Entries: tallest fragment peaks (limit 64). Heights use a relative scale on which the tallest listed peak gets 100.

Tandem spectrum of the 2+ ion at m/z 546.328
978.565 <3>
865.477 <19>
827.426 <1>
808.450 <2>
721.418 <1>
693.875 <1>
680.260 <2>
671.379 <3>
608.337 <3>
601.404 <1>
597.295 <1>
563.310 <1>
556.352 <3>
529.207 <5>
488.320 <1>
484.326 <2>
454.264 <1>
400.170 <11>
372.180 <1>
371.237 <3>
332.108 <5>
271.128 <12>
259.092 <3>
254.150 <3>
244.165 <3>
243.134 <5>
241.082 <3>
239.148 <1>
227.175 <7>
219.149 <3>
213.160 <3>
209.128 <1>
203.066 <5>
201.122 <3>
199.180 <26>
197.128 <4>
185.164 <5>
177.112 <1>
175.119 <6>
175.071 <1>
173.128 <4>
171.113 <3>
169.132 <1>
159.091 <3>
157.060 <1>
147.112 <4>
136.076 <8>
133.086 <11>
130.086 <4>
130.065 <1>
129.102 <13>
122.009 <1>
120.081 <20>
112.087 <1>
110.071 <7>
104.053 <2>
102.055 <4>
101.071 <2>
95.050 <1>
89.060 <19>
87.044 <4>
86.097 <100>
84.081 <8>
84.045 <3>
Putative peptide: IIGSLNFLSK
Probability correct: 0.99
Explained intensity: 56%
Bond coverage: 6 of 9
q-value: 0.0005
Observed mass: 1090.641 Da
Stretches of unproven order: N6-S9
Matched peaks:
- K-NH3 immonium, 84.081
- L/I immonium, 86.097
- F immonium, 120.081
- y1-H2O, 129.102
- y1-NH3, 130.086
- y1, 147.112
- int IG, 171.113
- int SL-CO, 173.128
- a2, 199.180
- int SL, 201.122
- b2, 227.175
- y5, 608.337
- y6, 721.418
- y7, 808.450
- y8, 865.477
- y9, 978.565

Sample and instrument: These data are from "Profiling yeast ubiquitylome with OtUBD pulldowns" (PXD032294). Sample species: Saccharomyces cerevisiae. Experimental condition: material: whole cell lysate, affinity pulldown eluate; medium: YPD; time: mid-exponential phase. Protein digestion was performed with trypsin. The experiment used Q Exactive as its mass spectrometer.